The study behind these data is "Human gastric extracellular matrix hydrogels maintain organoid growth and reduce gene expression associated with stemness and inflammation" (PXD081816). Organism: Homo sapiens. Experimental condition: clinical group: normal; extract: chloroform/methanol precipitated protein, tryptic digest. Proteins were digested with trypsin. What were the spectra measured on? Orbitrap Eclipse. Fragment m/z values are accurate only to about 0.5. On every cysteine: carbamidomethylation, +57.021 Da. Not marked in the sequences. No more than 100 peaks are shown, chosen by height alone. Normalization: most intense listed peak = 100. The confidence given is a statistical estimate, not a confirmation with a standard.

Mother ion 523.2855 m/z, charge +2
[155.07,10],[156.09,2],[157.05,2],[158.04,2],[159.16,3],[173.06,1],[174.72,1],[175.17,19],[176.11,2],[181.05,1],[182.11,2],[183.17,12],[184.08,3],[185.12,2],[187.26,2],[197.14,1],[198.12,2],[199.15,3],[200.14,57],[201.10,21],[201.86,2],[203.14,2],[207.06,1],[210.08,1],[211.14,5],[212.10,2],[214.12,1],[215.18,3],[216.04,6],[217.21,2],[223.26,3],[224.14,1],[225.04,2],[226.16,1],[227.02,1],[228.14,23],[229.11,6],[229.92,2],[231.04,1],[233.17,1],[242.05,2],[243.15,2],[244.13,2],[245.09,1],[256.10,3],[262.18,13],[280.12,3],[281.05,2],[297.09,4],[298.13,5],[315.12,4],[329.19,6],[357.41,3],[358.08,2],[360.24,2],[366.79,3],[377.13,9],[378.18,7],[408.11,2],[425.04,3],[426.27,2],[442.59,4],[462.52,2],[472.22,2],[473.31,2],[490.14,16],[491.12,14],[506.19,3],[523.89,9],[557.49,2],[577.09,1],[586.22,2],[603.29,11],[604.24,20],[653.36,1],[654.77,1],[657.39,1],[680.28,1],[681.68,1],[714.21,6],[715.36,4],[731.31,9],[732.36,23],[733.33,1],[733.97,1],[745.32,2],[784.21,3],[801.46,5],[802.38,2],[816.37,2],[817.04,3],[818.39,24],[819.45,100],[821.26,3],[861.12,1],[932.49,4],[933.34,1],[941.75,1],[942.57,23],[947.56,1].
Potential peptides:
1. NLSQILSDR | 90%
Mass error: +0.1 ppm
Bonds covered: 6 of 8
Measured neutral mass: 1044.556 Da
Order not shown by the fragments: N1-L2, S7-D8
Matched peaks:
y1-H2O 157.05
y1 175.17
a2 200.14
b2-NH3 211.14
b2 228.14
b3-H2O 297.09
b3-NH3 298.13
b3 315.12
y3 377.13
y4-H2O 472.22
y4 490.14
y5-NH3 586.22
y5 603.29
y6 731.31
y7-NH3 801.46
y7-NH3 M+1 802.38
y7 818.39